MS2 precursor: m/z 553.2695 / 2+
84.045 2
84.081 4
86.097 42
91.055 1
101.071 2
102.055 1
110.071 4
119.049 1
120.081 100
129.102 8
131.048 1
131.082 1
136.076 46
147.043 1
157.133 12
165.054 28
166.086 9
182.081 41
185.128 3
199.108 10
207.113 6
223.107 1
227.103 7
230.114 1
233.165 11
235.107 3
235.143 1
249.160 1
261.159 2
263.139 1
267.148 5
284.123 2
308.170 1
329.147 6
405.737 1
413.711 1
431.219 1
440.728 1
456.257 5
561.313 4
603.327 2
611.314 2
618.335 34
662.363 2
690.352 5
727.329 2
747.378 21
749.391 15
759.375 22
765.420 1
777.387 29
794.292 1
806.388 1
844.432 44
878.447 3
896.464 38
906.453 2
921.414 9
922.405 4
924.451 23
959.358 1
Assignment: ALDRFSSFY (prob. 99%)
Modifications: none
Molecular formula: C52H72N12O15
Precursor mass error: +0.4 ppm
Intensity explained: 64%
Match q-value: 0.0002
Protein: Cullin-9 (CUL9, Q8IWT3)
Organism: Homo sapiens
Order not shown by the fragments: A1-L2
Marked peaks: 182.081 y1, 329.147 y2, 806.388 y6, 921.414 y7, 185.128 b2, 456.257 b4, 603.327 b5, 690.352 b6, 777.387 b7, 924.451 b8, 759.375 b7-18, 906.453 b8-18, 157.133 a2, 662.363 a6, 749.391 a7, 896.464 a8, 207.113 internal FS-28, 235.107 internal FS, 86.097 L/I immonium, 120.081 F immonium, 136.076 Y immonium

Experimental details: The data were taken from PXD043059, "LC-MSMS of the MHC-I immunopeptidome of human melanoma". Sample origin: Homo sapiens. Sample conditions: extract: MHC class I immunoprecipitated peptides. No digest: the peptides were measured without adding a protease. Instrument: orbitrap.